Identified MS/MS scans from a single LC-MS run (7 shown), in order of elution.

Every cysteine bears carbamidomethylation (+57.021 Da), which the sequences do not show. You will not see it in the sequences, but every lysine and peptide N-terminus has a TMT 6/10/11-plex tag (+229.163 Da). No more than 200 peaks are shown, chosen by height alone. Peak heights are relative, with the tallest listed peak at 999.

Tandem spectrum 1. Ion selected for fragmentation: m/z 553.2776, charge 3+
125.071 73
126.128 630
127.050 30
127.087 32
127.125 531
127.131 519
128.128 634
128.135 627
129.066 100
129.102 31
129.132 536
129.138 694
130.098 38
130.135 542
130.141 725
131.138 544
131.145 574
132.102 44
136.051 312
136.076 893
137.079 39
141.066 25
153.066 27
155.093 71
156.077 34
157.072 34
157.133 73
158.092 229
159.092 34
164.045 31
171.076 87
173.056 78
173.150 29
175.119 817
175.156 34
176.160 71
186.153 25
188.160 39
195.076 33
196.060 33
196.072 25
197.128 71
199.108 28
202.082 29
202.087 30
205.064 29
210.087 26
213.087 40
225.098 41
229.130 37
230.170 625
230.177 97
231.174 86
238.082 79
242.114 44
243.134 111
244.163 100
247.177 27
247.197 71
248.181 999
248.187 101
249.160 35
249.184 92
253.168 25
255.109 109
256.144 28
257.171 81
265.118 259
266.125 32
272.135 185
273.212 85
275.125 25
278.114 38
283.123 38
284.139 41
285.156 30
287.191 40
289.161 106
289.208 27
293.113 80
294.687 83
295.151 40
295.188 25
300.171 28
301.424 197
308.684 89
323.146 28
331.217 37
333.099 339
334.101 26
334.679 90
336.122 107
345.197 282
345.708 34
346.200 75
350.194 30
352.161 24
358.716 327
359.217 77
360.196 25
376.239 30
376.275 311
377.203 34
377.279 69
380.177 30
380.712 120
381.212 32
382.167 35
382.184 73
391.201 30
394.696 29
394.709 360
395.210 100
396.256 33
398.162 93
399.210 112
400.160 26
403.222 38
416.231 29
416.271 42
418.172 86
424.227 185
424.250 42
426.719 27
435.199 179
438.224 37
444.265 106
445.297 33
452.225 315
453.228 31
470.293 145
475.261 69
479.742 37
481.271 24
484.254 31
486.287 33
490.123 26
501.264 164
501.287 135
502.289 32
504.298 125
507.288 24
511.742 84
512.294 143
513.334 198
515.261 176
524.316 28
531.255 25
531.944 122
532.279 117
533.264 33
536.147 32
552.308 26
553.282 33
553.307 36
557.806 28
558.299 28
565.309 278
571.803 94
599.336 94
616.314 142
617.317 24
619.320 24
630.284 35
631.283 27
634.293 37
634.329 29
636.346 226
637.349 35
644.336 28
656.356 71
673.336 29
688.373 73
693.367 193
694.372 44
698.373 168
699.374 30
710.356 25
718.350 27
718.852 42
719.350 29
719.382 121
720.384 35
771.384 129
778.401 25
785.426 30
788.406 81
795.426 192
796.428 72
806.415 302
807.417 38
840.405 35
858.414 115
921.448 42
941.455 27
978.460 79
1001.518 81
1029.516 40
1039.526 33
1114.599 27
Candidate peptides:
1) TREGDSM(+15.99)ALYNR, probability 0.99
Elemental formula: C65[13C]4H113N20[15N]O24S | Intensity explained: 54% | Protein's organism: Mus musculus
Marked peaks:
175.119,y1 +R
289.161,y2 +N
452.225,y3 +Y
565.309,y4 +L
636.346,y5 +A
331.217,b1 +T
244.163,b2++ +R
308.684,b3++ +E
788.406,b5 +GD
394.709,b5++
438.224,b6++ +S
511.742,b7++ +M(+15.99)
158.092,y1-NH3
272.135,y2-NH3
435.199,y3-NH3
619.320,y5-NH3
719.382,y6-CH4SO
806.415,y7-CH4SO
921.448,y8-CH4SO
978.460,y9-CH4SO
470.293,b2-NH3
599.336,b3-NH3
300.171,b3-NH3++
656.356,b4-NH3
771.384,b5-NH3
858.414,b6-NH3
1029.516,b8-CH4SO
531.944,precursor-CH4SO+++
136.076,imm. Y
230.170,tag ion
126.128,reporter ion
127.125,reporter ion
127.131,reporter ion
128.128,reporter ion
128.135,reporter ion
129.132,reporter ion
129.138,reporter ion
130.135,reporter ion
130.141,reporter ion
131.138,reporter ion
131.145,reporter ion
137.079,imm. Y isotope
231.174,tag ion isotope
395.210,b5++ isotope
453.228,y3 isotope
532.279,precursor-CH4SO+++ isotope
637.349,y5 isotope
720.384,y6-CH4SO isotope
807.417,y7-CH4SO isotope

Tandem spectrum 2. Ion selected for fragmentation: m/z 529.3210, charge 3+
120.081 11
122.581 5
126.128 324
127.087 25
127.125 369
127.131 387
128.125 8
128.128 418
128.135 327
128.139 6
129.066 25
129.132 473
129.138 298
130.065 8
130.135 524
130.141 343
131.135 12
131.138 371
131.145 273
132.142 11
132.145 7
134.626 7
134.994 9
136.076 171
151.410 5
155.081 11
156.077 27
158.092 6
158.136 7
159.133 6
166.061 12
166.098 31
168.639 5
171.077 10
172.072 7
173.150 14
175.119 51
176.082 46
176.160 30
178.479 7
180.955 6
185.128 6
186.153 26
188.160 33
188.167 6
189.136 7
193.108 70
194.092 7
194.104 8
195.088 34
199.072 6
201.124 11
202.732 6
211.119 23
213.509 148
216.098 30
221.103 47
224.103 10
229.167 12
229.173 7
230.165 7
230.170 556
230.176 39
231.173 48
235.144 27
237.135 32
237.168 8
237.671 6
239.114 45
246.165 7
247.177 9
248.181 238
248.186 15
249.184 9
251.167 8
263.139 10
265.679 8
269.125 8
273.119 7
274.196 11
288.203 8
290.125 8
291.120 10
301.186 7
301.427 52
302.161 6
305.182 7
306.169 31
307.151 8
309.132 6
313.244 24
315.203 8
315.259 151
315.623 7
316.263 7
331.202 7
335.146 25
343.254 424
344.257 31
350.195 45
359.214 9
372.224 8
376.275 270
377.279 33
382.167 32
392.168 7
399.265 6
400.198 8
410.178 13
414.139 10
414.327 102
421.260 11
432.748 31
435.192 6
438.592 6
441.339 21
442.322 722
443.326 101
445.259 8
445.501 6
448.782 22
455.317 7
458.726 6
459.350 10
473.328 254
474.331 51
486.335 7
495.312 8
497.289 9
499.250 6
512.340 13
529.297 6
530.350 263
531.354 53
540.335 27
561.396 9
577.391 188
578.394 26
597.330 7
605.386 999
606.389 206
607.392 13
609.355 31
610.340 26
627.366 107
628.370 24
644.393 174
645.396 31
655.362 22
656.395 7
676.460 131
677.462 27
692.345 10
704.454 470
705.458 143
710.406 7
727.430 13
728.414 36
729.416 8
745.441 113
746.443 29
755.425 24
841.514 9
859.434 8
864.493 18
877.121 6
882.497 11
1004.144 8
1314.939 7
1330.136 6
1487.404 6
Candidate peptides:
1) LVYVHTNGPK, probability 0.99
Elemental formula: C68[13C]8H122N16[15N]2O18 | Intensity explained: 83%
Marked peaks:
376.275,y1 +K
473.328,y2 +P
237.168,y2++
265.679,y3++ +G
644.393,y4 +N
745.441,y5 +T
882.497,y6 +H
343.254,b1 +L
442.322,b2 +V
605.386,b3 +Y
704.454,b4 +V
841.514,b5 +H
421.260,b5++
455.317,y2-H2O
512.340,y3-H2O
627.366,y4-NH3
727.430,y5-H2O
728.414,y5-NH3
864.493,y6-H2O
432.748,y6-H2O++
597.330,b9-NH3++
315.259,a1
414.327,a2
577.391,a3
676.460,a4
127.087,int. GP-CO
155.081,int. GP
172.072,int. NG
211.119,int. HT-CO
216.098,int. TN
221.103,int. HT-H2O
235.144,int. VY-CO
237.135,int. VH
239.114,int. HT
263.139,int. VY
269.125,int. NGP
273.119,int. TNG
400.198,int. YVH
410.178,int. HTNG
136.076,imm. Y
230.170,tag ion
126.128,reporter ion
127.125,reporter ion
127.131,reporter ion
128.125,reporter ion
128.128,reporter ion
128.135,reporter ion
128.139,reporter ion
129.132,reporter ion
129.138,reporter ion
130.135,reporter ion
130.141,reporter ion
131.135,reporter ion
131.138,reporter ion
131.145,reporter ion
132.142,reporter ion isotope
231.173,tag ion isotope
316.263,a1 isotope
344.257,b1 isotope
377.279,y1 isotope
443.326,b2 isotope
474.331,y2 isotope
578.394,a3 isotope
606.389,b3 isotope
607.392,b3 2nd isotope
628.370,y4-NH3 isotope
645.396,y4 isotope
677.462,a4 isotope
705.458,b4 isotope
729.416,y5-NH3 isotope
746.443,y5 isotope

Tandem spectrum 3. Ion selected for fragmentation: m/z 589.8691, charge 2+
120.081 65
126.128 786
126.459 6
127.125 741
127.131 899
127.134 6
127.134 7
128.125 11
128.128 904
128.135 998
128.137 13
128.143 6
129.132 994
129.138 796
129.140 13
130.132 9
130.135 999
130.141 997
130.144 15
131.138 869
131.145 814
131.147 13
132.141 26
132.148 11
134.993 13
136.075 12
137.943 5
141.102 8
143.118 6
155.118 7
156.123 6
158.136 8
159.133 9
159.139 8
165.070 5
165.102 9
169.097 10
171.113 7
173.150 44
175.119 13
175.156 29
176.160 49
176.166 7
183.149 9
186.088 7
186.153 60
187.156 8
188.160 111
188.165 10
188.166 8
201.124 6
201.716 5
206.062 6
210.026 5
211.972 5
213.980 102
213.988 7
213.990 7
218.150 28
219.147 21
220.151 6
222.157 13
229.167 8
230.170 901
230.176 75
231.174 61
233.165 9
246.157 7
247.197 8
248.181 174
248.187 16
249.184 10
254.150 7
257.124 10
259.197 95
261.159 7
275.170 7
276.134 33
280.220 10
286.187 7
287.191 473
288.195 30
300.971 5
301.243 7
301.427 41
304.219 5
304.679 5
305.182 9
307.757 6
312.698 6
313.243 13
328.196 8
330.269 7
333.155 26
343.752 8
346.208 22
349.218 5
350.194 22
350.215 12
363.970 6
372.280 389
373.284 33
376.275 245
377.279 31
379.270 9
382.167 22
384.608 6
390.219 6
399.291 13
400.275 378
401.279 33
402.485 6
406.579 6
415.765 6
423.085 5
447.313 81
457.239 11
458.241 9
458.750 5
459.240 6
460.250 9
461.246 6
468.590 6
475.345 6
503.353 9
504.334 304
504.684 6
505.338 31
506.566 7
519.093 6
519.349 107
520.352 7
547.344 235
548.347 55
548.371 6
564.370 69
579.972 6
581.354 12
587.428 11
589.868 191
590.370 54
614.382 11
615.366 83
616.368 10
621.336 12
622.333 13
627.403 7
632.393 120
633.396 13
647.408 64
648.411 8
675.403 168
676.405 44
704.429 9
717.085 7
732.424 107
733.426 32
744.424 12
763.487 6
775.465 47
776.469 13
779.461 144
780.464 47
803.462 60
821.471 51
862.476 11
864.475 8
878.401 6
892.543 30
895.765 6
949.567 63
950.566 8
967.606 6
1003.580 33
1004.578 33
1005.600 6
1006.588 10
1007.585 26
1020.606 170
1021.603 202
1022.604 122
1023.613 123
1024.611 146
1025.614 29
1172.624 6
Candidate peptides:
1) GIFQGAK, probability 0.99
Elemental formula: C49[13C]8H93N11[15N]2O13 | Intensity explained: 85% | Protein's organism: Mus musculus
Marked peaks:
376.275,y1 +K
447.313,y2 +A
504.334,y3 +G
632.393,y4 +Q
779.461,y5 +F
892.543,y6 +I
287.191,b1 +G
400.275,b2 +I
547.344,b3 +F
675.403,b4 +Q
732.424,b5 +G
803.462,b6 +A
614.382,y4-H2O
615.366,y4-NH3
259.197,a1
372.280,a2
519.349,a3
647.408,a4
704.429,a5
775.465,a6
581.354,precursor-NH3++
589.868,precursor++
186.088,int. QG
233.165,int. IF-CO
257.124,int. QGA
261.159,int. IF
276.134,int. FQ
333.155,int. FQG
120.081,imm. F
230.170,tag ion
126.128,reporter ion
127.125,reporter ion
127.131,reporter ion
127.134,reporter ion
127.134,reporter ion
128.125,reporter ion
128.128,reporter ion
128.135,reporter ion
128.137,reporter ion
129.132,reporter ion
129.138,reporter ion
129.140,reporter ion
130.132,reporter ion
130.135,reporter ion
130.141,reporter ion
130.144,reporter ion
131.138,reporter ion
131.145,reporter ion
131.147,reporter ion
132.141,reporter ion isotope
132.148,reporter ion isotope
231.174,tag ion isotope
288.195,b1 isotope
373.284,a2 isotope
377.279,y1 isotope
401.279,b2 isotope
505.338,y3 isotope
520.352,a3 isotope
548.347,b3 isotope
590.370,precursor++ isotope
616.368,y4-NH3 isotope
633.396,y4 isotope
648.411,a4 isotope
676.405,b4 isotope
733.426,b5 isotope
776.469,a6 isotope
780.464,y5 isotope

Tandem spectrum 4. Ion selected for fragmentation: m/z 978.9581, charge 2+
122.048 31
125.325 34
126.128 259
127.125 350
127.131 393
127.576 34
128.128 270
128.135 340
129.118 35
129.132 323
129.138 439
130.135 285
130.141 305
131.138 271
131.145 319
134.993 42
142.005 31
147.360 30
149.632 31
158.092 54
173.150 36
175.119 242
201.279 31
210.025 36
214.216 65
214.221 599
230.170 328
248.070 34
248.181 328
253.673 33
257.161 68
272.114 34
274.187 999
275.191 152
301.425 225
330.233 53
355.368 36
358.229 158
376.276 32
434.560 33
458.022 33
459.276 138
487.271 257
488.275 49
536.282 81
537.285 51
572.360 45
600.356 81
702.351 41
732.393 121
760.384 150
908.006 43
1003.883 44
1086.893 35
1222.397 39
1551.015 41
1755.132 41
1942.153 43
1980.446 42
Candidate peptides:
1) QELCPM(+15.99)GTGSDFDVR, probability 0.99
Elemental formula: C78[13C]4H130N21[15N]O29S2 | Intensity explained: 75% | Protein's organism: Mus musculus
Marked peaks:
175.119,y1 +R
274.187,y2 +V
536.282,y4 +FD
358.229,b1 +Q
487.271,b2 +E
600.356,b3 +L
760.384,b4 +C
158.092,y1-NH3
257.161,y2-NH3
330.233,a1
459.276,a2
572.360,a3
732.393,a4
230.170,tag ion
126.128,reporter ion
127.125,reporter ion
127.131,reporter ion
128.128,reporter ion
128.135,reporter ion
129.132,reporter ion
129.138,reporter ion
130.135,reporter ion
130.141,reporter ion
131.138,reporter ion
131.145,reporter ion
275.191,y2 isotope
488.275,b2 isotope
537.285,y4 isotope

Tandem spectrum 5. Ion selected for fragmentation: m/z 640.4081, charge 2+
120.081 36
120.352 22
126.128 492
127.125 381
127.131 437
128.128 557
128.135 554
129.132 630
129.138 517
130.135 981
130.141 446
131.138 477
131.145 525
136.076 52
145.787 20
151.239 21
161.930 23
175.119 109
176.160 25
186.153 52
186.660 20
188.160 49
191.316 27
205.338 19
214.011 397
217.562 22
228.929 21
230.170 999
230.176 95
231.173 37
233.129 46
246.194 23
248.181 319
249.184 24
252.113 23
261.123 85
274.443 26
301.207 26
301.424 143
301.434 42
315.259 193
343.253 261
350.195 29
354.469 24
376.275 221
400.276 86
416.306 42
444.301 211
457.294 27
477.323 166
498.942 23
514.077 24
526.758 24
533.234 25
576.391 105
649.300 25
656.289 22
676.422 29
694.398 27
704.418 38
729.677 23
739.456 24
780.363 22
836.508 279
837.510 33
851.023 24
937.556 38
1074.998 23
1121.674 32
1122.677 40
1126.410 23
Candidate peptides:
1) LTPYVTK, probability 0.99
Elemental formula: C55[13C]8H104N10[15N]2O15 | Intensity explained: 80% | Protein's organism: Mus musculus
Marked peaks:
376.275,y1 +K
477.323,y2 +T
576.391,y3 +V
739.456,y4 +Y
836.508,y5 +P
937.556,y6 +T
343.253,b1 +L
444.301,b2 +T
704.418,b4 +PY
315.259,a1
416.306,a2
676.422,a4
136.076,imm. Y
230.170,tag ion
126.128,reporter ion
127.125,reporter ion
127.131,reporter ion
128.128,reporter ion
128.135,reporter ion
129.132,reporter ion
129.138,reporter ion
130.135,reporter ion
130.141,reporter ion
131.138,reporter ion
131.145,reporter ion
231.173,tag ion isotope
837.510,y5 isotope

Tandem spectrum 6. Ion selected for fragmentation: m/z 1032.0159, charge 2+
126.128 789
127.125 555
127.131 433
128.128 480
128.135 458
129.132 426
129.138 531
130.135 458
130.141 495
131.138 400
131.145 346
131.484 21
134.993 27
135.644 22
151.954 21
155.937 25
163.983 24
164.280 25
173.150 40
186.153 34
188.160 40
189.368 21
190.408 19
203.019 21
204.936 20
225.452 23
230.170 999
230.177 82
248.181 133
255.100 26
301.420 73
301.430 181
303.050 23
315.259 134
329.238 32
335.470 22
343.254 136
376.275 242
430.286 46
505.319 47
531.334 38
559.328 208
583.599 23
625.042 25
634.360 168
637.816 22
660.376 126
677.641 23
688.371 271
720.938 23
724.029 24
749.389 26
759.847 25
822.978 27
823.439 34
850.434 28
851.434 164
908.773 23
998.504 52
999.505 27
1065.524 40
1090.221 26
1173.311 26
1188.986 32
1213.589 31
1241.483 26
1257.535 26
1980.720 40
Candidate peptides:
1) ISEEYFSQTDEEK, probability 0.99
Elemental formula: C85[13C]8H141N17[15N]2O33 | Intensity explained: 86% | Protein's organism: Mus musculus
Marked peaks:
376.275,y1 +K
505.319,y2 +E
634.360,y3 +E
749.389,y4 +D
850.434,y5 +T
1065.524,y7 +SQ
343.254,b1 +I
430.286,b2 +S
559.328,b3 +E
688.371,b4 +E
851.434,b5 +Y
998.504,b6 +F
1213.589,b8 +SQ
315.259,a1
531.334,a3
660.376,a4
823.439,a5
230.170,tag ion
126.128,reporter ion
127.125,reporter ion
127.131,reporter ion
128.128,reporter ion
128.135,reporter ion
129.132,reporter ion
129.138,reporter ion
130.135,reporter ion
130.141,reporter ion
131.138,reporter ion
131.145,reporter ion
999.505,b6 isotope

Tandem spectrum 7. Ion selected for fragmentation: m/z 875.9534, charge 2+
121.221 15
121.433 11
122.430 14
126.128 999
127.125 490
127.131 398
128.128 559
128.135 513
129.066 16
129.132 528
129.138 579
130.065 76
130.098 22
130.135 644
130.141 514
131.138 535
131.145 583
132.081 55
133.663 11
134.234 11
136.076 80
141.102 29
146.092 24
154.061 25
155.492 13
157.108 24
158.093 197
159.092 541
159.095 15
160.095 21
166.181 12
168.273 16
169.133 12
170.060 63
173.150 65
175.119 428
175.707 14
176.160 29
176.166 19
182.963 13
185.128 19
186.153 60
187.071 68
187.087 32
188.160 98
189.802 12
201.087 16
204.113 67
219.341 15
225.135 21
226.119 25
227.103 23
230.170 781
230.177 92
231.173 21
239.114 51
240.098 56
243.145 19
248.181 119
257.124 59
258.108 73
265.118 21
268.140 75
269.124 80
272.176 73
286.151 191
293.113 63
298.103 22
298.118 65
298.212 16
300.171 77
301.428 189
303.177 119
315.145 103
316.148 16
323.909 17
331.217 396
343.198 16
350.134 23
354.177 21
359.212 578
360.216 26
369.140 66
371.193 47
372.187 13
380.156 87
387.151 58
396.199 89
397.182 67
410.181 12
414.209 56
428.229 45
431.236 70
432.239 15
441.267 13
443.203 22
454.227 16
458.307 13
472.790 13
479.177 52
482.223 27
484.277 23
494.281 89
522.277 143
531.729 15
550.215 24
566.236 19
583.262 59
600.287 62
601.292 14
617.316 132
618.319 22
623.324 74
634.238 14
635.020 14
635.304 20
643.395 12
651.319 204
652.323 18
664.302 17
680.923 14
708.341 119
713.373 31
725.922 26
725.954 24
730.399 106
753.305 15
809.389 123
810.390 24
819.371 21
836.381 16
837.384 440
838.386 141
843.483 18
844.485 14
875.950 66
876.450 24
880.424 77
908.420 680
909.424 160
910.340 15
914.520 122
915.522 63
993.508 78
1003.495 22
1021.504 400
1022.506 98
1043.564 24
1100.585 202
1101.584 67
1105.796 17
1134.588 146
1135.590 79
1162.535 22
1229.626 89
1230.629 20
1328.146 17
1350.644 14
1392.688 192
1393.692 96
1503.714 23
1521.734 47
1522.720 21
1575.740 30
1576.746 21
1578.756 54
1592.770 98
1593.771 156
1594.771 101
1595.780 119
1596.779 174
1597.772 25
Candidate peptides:
1) EYEGEAILWQQR, probability 0.99
Elemental formula: C76[13C]4H120N19[15N]O24 | Intensity explained: 82% | Protein's organism: Mus musculus
Marked peaks:
175.119,y1 +R
303.177,y2 +Q
431.236,y3 +Q
617.316,y4 +W
730.399,y5 +L
843.483,y6 +I
914.520,y7 +A
1043.564,y8 +E
1100.585,y9 +G
1229.626,y10 +E
1392.688,y11 +Y
359.212,b1 +E
522.277,b2 +Y
651.319,b3 +E
708.341,b4 +G
837.384,b5 +E
908.420,b6 +A
1021.504,b7 +I
1134.588,b8 +L
157.108,y1-H2O
158.093,y1-NH3
286.151,y2-NH3
414.209,y3-NH3
600.287,y4-NH3
713.373,y5-NH3
819.371,b5-H2O
1003.495,b7-H2O
331.217,a1
494.281,a2
623.324,a3
809.389,a5
880.424,a6
993.508,a7
875.950,precursor++
185.128,int. AI
187.071,int. EG
201.087,int. EA
240.098,int. GEA-H2O
257.124,int. QQ
258.108,int. GEA
265.118,int. YE-CO
272.176,int. LW-CO
293.113,int. YE
298.212,int. AIL
300.171,int. LW
315.145,int. WQ
350.134,int. YEG
371.193,int. GEAI
387.151,int. EGEA
428.229,int. LWQ
443.203,int. WQQ
479.177,int. YEGE
136.076,imm. Y
159.092,imm. W
230.170,tag ion
126.128,reporter ion
127.125,reporter ion
127.131,reporter ion
128.128,reporter ion
128.135,reporter ion
129.132,reporter ion
129.138,reporter ion
130.135,reporter ion
130.141,reporter ion
131.138,reporter ion
131.145,reporter ion
159.095,y1-NH3 isotope
160.095,imm. W isotope
231.173,tag ion isotope
316.148,int. WQ isotope
360.216,b1 isotope
432.239,y3 isotope
601.292,y4-NH3 isotope
618.319,y4 isotope
652.323,b3 isotope
810.390,a5 isotope
838.386,b5 isotope
844.485,y6 isotope
876.450,precursor++ isotope
909.424,b6 isotope
915.522,y7 isotope
1022.506,b7 isotope
1101.584,y9 isotope
1135.590,b8 isotope
1230.629,y10 isotope
1393.692,y11 isotope

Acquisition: Taxonomy: Mus musculus. Conditions of this sample: run type: fraction series; material: hippocampus; time: 12 months of age; extract: RIPA-insoluble fraction (8 M urea, 2% SDS); tmt mix: wild type and N40K transgenic; fraction: 30. Peptides were produced with trypsin as the protease. The instrument in this experiment was Q Exactive HF; ions were fragmented by HCD.